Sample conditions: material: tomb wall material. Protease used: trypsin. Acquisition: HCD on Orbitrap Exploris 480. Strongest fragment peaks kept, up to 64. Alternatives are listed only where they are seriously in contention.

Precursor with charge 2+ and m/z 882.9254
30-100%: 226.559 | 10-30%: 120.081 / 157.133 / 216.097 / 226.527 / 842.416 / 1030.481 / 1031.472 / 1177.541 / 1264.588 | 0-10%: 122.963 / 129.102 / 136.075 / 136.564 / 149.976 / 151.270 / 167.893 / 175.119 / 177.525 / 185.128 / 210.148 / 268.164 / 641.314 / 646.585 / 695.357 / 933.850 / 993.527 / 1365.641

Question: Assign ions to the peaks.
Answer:
imm F 120.081
a2 157.133
y1 175.119
b2 185.128
internal-ASG 216.097
b3-H2O 268.164
y7 695.357
y8 842.416
y10 1030.481
y11 1177.541
y12 1264.588
y13 1365.641

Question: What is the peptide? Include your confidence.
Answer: ALTNTSFGMFASGFGTR
How sure: confident, 99%